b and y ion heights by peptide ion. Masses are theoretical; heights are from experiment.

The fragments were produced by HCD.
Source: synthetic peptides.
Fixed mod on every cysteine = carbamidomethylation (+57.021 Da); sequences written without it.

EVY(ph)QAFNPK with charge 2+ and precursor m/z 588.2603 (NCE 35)
-----
(147.11,200) y1
(229.12,50) b2
(244.17,999) y2
(358.21,320) y3
(505.28,230) y4
(576.31,470) y5
(704.37,140) y6
(947.40,280) y7
-----

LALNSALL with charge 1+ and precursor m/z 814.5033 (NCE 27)
-----
(132.10,130) y1
(185.13,43) b2
(245.19,130) y2
(403.26,174) y4
(499.29,290) b5
(570.32,912) b6
(630.38,290) y6
(683.41,999) b7
-----

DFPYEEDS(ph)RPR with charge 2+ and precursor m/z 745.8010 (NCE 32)
-----
(175.12,370) y1
(263.10,180) b2
(272.17,480) y2
(360.16,200) b3
(428.27,190) y3
(595.27,190) y4
(614.75,999) y9++
(688.29,619) y10++
(968.38,130) y7
(1228.50,190) y9
-----

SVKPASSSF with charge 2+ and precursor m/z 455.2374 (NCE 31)
-----
(166.09,999) y1
(187.11,130) b2
(253.12,330) y2
(315.20,30) b3
(483.29,60) b5
(570.32,80) b6
(595.27,110) y6
(657.36,100) b7
(723.37,390) y7
(744.39,70) b8
-----

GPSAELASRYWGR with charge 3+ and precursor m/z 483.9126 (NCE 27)
-----
(155.08,110) b2
(175.12,10) y1
(242.11,50) b3
(412.71,20) y6++
(448.23,90) y7++
(504.77,180) y8++
(569.29,250) y9++
(581.28,10) y4
(604.81,310) y10++
(648.33,999) y11++
(696.85,10) y12++
-----

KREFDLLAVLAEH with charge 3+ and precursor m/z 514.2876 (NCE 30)
-----
(156.08,779) y1
(235.12,30) y4++
(281.16,10) b4++
(284.66,80) y5++
(285.12,310) y2
(320.18,10) y6++
(338.67,320) b5++
(356.16,529) y3
(376.72,30) y7++
(395.22,599) b6++
(414.25,30) b3
(451.76,360) b7++
(469.24,889) y4
(487.28,280) b8++
(536.81,100) b9++
(561.31,60) b4
(568.31,609) y5
(593.35,50) b10++
(639.35,999) y6
(676.34,430) b5
(693.39,10) b12++
(752.43,140) y7
(789.43,739) b6
(865.51,20) y8
(902.51,190) b7
(973.55,190) b8
(1072.61,40) b9
-----

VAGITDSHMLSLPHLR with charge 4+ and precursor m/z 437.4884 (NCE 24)
-----
(171.11,340) b2
(175.12,20) y1
(213.13,10) y3++
(228.13,50) b3
(261.66,230) y4++
(288.20,20) y2
(318.20,20) y5++
(361.72,20) y6++
(397.55,60) y10+++
(425.26,50) y3
(435.90,20) y11+++
(469.58,220) y12+++
(483.78,20) y8++
(507.27,100) y13+++
(522.31,450) y4
(526.28,280) y14+++
(549.96,150) y15+++
(552.31,70) y9++
(595.83,120) y10++
(635.40,40) y5
(644.33,10) b7
(653.34,140) y11++
(703.86,999) y12++
(722.43,140) y6
(760.41,60) y13++
(788.92,120) y14++
(835.51,80) y7
(966.56,50) y8
-----

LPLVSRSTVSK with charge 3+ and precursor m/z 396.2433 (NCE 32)
-----
(147.11,430) y1
(211.14,529) b2
(234.14,519) y2
(333.21,40) y3
(339.20,10) y6++
(382.72,120) y7++
(432.25,819) y8++
(434.26,10) y4
(488.79,999) y9++
(521.29,30) y5
(537.32,470) y10++
(677.39,50) y6
(764.43,330) y7
(863.49,450) y8
(976.58,210) y9
-----

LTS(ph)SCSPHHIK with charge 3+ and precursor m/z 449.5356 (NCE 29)
-----
(147.11,599) y1
(215.14,360) b2
(260.20,500) y2
(267.66,40) y4++
(316.19,130) y5++
(359.70,80) y6++
(397.26,529) y3
(439.72,240) y7++
(483.23,290) y8++
(534.31,310) y4
(566.73,220) y9++
(617.26,100) y10++
(631.37,999) y5
(718.40,749) y6
(878.43,240) y7
(950.34,40) b8
(965.46,90) y8
-----

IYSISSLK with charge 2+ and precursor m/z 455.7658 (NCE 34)
-----
(147.11,130) y1
(260.20,150) y2
(277.15,100) b2
(347.23,170) y3
(364.19,30) b3
(399.22,20) y7++
(434.26,360) y4
(547.34,130) y5
(634.38,999) y6
(797.44,509) y7
-----

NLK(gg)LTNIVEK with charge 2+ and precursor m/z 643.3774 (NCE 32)
-----
(147.11,140) y1
(228.13,999) b2
(276.16,140) y2
(375.22,140) y3
(470.27,250) b3
(529.81,110) y8++
(586.36,160) y9++
(602.35,70) y5
(684.40,80) b5
(703.40,330) y6
(798.45,50) b6
(816.48,549) y7
(911.53,40) b7
-----

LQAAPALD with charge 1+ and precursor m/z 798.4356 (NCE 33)
-----
(242.15,330) b2
(247.13,210) y2
(313.19,569) b3
(318.17,60) y3
(384.22,120) b4
(415.22,999) y4
(481.28,30) b5
(486.26,110) y5
(552.31,50) b6
(665.40,20) b7
-----

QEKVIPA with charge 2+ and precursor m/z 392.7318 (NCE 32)
-----
(187.11,999) y2
(258.11,30) b2
(300.19,20) y3
(328.70,30) y6++
(386.20,30) b3
(485.27,100) b4
(598.36,40) b5
-----